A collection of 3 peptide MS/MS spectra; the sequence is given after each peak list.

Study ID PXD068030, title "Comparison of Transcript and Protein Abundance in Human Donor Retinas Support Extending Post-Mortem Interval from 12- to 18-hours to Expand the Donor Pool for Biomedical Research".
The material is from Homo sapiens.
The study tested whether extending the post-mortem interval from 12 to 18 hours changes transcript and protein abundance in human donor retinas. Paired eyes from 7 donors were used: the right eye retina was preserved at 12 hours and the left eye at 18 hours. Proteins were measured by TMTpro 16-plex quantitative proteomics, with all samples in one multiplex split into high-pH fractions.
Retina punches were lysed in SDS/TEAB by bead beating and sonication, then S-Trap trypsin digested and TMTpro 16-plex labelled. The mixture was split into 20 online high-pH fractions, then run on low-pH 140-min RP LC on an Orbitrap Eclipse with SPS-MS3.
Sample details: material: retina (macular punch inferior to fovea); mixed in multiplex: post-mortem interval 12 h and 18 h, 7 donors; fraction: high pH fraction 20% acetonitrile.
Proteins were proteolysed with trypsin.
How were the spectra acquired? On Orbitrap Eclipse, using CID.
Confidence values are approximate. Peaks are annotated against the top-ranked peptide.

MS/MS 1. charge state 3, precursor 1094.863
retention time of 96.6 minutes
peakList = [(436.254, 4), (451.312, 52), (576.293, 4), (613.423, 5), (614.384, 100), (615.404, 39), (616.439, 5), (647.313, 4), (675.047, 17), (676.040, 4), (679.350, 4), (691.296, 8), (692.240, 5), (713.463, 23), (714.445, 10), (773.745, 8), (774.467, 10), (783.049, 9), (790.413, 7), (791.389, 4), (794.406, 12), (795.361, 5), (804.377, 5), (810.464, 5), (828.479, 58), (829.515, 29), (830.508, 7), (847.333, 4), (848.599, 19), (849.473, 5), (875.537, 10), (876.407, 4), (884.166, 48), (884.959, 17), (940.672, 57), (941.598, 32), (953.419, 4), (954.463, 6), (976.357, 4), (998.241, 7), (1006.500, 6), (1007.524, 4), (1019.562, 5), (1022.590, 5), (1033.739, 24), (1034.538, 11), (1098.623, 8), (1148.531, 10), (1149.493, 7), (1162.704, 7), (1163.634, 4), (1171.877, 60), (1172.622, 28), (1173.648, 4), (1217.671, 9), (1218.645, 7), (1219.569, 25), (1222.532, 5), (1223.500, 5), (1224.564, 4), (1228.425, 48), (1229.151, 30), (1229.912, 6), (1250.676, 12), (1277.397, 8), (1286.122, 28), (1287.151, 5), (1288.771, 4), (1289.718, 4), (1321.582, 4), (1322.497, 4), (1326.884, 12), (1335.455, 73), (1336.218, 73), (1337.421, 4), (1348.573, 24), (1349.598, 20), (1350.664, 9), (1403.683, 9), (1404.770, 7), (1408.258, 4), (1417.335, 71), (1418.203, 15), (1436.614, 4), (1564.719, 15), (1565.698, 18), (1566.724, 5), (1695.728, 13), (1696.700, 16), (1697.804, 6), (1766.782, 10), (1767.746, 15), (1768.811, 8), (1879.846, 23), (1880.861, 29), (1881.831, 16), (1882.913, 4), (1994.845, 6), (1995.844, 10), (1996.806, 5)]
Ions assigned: 451.312 (y1 +K[TMTpro]), 614.384 (y2 +Y), 713.463 (y3 +V), 828.479 (y4 +D), 941.598 (y5 +L), 1217.671 (y7 +EF), 1403.683 (y9 +DA), 794.406 (y11^2 +AL), 436.254 (b1 +[TMTpro]-M), 679.350 (b3 +EN), 1148.531 (b7), 1219.569 (b8 +A), 1348.573 (b9 +E), 1564.719 (b11 +SE), 1695.728 (b12 +M), 1766.782 (b13 +A), 1879.846 (b14 +L), 1994.845 (b15 +D), 810.464 (y4-H2O), 1350.664 (y21-H2O^2), 1349.598 (b9 isotope), 1565.698 (b11 isotope), 1566.724 (b11 2nd isotope), 1880.861 (b14 isotope), 1995.844 (b15 isotope)
Top candidate: [TMTpro]-MENDPQEAESEMALDAEFLDVYK[TMTpro]
ID confidence: confident, 99%

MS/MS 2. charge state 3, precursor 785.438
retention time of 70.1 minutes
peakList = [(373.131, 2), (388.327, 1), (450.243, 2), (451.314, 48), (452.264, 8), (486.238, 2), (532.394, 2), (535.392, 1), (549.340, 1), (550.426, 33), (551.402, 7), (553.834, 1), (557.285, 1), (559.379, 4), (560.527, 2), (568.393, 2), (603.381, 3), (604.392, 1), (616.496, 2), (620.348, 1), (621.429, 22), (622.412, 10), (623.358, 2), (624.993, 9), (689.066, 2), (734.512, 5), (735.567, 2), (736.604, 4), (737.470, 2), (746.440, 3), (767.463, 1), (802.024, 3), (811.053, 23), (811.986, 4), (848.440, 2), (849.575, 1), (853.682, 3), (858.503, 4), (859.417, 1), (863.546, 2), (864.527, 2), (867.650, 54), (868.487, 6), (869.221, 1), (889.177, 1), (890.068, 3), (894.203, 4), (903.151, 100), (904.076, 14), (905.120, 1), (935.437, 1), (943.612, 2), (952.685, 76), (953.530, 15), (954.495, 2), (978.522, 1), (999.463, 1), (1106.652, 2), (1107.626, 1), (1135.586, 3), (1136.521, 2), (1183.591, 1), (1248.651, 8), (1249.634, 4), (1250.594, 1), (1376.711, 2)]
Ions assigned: 451.314 (y1 +K[TMTpro]), 621.429 (y3 +AV), 734.512 (y4 +I), 863.546 (y5 +E), 1106.652 (y7 +QD), 553.834 (y7^2), 848.440 (b5), 935.437 (b6 +S), 1135.586 (b8 +SL), 1248.651 (b9 +I), 1376.711 (b10 +Q), 604.392 (y3-NH3), 858.503 (y13-NH3^2), 1249.634 (b9 isotope)
Top candidate: [TMTpro]-ETSPESSLIQDEIAVK[TMTpro]
ID confidence: confident, 99%

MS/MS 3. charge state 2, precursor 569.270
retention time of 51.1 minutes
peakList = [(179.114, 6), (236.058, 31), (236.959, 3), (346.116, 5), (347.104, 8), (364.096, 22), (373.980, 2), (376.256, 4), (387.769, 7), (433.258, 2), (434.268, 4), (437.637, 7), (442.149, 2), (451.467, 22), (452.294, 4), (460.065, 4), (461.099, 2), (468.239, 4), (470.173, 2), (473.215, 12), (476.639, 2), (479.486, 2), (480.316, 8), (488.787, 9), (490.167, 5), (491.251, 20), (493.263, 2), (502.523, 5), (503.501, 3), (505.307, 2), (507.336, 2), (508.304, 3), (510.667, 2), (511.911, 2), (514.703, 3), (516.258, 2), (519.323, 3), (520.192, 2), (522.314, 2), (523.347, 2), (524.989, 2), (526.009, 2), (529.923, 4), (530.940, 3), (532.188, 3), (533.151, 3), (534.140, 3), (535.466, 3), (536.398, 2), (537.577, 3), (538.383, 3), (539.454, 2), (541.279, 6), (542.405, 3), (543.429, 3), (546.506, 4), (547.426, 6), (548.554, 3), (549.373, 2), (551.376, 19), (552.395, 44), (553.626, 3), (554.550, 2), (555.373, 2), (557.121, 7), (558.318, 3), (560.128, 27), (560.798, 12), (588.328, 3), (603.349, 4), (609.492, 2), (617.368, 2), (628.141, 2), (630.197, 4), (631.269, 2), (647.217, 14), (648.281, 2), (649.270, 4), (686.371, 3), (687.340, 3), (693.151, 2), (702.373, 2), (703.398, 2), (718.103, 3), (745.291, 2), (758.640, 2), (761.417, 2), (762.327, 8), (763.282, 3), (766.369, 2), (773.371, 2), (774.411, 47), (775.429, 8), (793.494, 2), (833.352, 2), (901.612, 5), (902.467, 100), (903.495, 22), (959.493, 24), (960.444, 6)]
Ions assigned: 376.256 (b1 +[TMTpro]-A), 588.328 (b3 +DP), 774.411 (b4 +W), 902.467 (b5 +Q), 959.493 (b6 +G), 346.116 (y3-H2O), 347.104 (y3-NH3)
Top candidate: [TMTpro]-ADPWQGC[Carbamidomethyl]
ID confidence: confident, 98%